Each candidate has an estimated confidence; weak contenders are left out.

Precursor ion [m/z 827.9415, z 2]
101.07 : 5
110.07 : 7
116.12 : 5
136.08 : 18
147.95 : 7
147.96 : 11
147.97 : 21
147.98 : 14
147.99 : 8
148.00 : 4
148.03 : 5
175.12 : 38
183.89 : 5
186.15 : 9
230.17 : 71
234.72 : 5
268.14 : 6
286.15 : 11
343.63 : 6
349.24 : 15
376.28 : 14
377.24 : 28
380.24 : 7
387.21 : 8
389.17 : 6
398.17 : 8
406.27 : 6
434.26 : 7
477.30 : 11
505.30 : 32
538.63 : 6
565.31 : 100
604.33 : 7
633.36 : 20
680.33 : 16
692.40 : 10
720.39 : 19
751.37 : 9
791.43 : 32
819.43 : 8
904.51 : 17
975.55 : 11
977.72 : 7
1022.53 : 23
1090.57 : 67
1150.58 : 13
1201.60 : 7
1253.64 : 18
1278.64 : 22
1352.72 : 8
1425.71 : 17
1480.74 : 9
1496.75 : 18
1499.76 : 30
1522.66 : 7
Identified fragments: 175.12 y1; 565.31 y4; 680.33 y5; 751.37 y6; 1022.53 y9; 1150.58 y10; 1278.64 y11; 377.24 b1; 505.30 b2; 633.36 b3; 720.39 b4; 791.43 b5; 904.51 b6; 975.55 b7; 1090.57 b8; 1253.64 b9; 286.15 y2-NH3; 349.24 a1; 477.30 a2; 819.43 precursor-NH3(2+); 101.07 imm Q; 136.08 imm Y; 230.17 whole tag
Proposed sequence: (tmt)-FQQSALADYVQR
Reliability: confident
Modified residues: a TMT 6/10/11-plex tag on the N-terminus
Molecular formula: C71[13C]4H116N19[15N]O22
Calculated monoisotopic mass: 1653.8678 Da
Precursor mass error: +0.4 ppm
Intensity explained: 67%
Bonds covered: 10 of 11

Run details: The specimen is from Canis lupus familiaris. Sample details: strain: MDCK-II. Protease used: trypsin. Instrument = Orbitrap Fusion Lumos.